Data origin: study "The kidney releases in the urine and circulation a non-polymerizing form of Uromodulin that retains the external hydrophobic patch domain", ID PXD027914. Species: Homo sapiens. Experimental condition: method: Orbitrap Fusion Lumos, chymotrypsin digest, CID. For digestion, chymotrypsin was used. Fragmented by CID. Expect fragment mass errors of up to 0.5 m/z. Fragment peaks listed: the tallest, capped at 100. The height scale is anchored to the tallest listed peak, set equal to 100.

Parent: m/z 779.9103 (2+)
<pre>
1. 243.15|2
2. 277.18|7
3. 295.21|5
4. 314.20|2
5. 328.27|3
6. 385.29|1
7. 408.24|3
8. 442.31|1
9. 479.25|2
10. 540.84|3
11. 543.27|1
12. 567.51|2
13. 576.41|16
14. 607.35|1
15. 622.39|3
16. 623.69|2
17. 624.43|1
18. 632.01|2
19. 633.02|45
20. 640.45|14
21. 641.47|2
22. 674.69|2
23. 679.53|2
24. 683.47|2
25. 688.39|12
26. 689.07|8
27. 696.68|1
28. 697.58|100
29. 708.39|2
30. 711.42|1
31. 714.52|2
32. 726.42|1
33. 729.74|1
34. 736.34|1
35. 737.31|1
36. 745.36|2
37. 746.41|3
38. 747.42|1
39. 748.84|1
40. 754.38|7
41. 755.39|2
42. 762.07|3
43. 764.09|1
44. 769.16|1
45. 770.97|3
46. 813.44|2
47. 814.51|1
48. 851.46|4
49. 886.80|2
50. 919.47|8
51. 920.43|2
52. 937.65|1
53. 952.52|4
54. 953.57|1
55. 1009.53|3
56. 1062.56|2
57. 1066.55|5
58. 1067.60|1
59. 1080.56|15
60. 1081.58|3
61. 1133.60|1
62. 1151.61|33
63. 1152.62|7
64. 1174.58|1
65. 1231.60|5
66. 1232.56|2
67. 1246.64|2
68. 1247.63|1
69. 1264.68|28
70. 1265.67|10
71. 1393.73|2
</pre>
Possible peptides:
1. TLLGGPTPNTGAALEF, 99%
Modified residues: none | Calculated monoisotopic mass: 1557.8039 Da | Error: +1.4 ppm | Cleavages seen: 9 of 15 | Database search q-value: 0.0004 | Protein match: Collagen alpha-3(VI) chain (COL6A3, P12111) | Location: 1099-1114 | Protein's organism: Homo sapiens | Order taken from the database: T1-L3, G4-T7, P8-N9
Matched peaks: {"295.21": "y2 +EF", "408.24": "y3 +L", "607.35": "y6 +GAA", "708.39": "y7 +T", "919.47": "y9 +PN", "1231.60": "y13", "328.27": "b3 +TLL", "640.45": "b7", "851.46": "b9 +PN", "952.52": "b10 +T", "1009.53": "b11 +G", "1080.56": "b12 +A", "1151.61": "b13 +A", "1264.68": "b14 +L", "1393.73": "b15 +E", "277.18": "y2-H2O", "622.39": "b7-H2O", "770.97": "precursor-H2O²⁺", "641.47": "b7 M+1", "920.43": "y9 M+1", "953.57": "b10 M+1", "1081.58": "b12 M+1", "1152.62": "b13 M+1", "1232.56": "y13 M+1", "1265.67": "b14 M+1"}